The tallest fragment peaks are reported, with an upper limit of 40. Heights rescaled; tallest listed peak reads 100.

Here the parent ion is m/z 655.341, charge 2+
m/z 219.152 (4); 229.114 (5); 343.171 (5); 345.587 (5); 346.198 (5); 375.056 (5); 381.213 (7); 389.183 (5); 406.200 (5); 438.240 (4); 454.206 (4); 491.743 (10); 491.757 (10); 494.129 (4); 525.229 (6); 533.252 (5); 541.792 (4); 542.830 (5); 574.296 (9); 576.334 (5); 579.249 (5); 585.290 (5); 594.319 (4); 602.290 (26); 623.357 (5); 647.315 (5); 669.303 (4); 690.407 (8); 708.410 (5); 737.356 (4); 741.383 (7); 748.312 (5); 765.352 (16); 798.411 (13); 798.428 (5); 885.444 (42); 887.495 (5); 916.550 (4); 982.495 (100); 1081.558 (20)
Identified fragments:
| m/z | ion |
|---|---|
| 381.213 | y3 |
| 594.319 | y5 |
| 741.383 | y6 |
| 798.411 | y7 |
| 885.444 | y8 |
| 982.495 | y9 |
| 491.757 | y9++ |
| 1081.558 | y10 |
| 229.114 | b2 |
| 389.183 | int PSGF |
| 602.290 | int PSGFNV |
Possible peptides:
#1 VEVPSGFNVYAK (prob. 0.99)
Chemical formula: C61H92N14O18 | Calculated monoisotopic mass: 1308.6714 Da | Intensity explained: 60% | Measured neutral mass: 1308.667 Da

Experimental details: Digestion enzyme: trypsin.